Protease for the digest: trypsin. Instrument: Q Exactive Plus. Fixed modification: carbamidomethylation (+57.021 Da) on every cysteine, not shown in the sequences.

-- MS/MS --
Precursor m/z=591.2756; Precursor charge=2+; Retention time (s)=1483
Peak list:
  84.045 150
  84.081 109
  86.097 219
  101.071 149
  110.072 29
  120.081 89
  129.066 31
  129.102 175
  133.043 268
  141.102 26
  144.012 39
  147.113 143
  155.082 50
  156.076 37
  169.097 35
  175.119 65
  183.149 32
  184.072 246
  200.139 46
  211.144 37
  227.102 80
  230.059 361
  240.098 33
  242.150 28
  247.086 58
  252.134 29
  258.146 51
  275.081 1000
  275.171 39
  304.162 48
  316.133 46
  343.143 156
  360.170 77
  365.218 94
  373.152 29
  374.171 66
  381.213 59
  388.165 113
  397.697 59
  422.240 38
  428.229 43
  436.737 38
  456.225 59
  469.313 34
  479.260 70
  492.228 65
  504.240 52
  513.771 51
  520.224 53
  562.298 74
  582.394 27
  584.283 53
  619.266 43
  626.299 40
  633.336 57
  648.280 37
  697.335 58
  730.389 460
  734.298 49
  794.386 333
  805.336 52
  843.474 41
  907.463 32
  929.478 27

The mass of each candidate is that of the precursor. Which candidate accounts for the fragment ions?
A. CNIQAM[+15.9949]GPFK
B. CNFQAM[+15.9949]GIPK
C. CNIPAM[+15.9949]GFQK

Candidate C: CNIPAM[+15.9949]GFQK. b and y ion matches: 7 for A, 3 for B and 11 for C.

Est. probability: 0.99
Interpreted peaks:
84.045	Q-NH3 immonium
84.081	K-NH3 immonium
86.097	L/I immonium
101.071	Q immonium
120.081	F immonium
129.102	y1-H2O
133.043	a1
141.102	PA-CO internal
147.113	y1
169.097	PA internal
183.149	IP-CO internal
211.144	IP internal
247.086	a2
258.146	y2-NH3
275.081	b2
275.171	y2
316.133	PAM[+15.9949] internal
360.170	a3
373.152	PAM[+15.9949]G internal
388.165	b3
397.697	y7++
422.240	y3
479.260	y4
520.224	PAM[+15.9949]GF internal
562.298	y5-CH4SO
626.299	y5
633.336	y6-CH4SO
648.280	PAM[+15.9949]GFQ internal
697.335	y6
730.389	y7-CH4SO
794.386	y7
843.474	y8-CH4SO
907.463	y8